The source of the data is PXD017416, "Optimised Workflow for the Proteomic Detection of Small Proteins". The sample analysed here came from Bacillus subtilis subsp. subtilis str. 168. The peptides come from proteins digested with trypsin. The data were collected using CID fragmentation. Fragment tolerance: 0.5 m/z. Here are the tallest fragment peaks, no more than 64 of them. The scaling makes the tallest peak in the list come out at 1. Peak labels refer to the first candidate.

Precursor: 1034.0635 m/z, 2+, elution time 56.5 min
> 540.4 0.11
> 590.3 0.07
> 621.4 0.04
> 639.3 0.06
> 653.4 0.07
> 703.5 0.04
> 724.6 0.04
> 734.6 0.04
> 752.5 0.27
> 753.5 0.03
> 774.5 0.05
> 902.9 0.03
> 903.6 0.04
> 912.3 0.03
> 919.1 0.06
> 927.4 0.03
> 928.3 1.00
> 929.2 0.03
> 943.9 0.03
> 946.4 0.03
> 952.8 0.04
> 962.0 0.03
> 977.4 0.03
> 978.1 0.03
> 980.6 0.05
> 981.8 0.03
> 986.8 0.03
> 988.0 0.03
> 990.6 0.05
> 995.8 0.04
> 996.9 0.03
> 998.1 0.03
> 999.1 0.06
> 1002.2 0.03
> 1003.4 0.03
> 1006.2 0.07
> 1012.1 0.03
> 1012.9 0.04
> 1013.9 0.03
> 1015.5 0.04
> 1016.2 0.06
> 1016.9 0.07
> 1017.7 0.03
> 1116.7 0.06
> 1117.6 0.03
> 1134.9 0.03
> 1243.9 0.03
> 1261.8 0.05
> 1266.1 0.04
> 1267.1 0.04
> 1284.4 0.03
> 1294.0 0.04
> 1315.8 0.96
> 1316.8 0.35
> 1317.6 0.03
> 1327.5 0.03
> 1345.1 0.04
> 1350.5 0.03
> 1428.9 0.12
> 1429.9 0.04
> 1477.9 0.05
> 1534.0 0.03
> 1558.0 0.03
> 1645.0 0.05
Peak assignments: 590.3 is y5 | 621.4 is b6-H2O | 639.3 is b6 | 703.5 is y6 | 724.6 is a7 | 734.6 is b7-H2O | 752.5 is b7 | 753.5 is b7 13C | 774.5 is y7 | 903.6 is y8 | 928.3 is y17++ | 1315.8 is y12 | 1316.8 is y12 13C | 1428.9 is y13 | 1429.9 is y13 13C | 1477.9 is b14 | 1558.0 is y14 | 1645.0 is y15
Candidate: IVPISEIPSDLEAID[+57.0215]IGTK
Conf.: 70%
Competing matches: something unlisted, 30%
Measured neutral mass: 2066.112 Da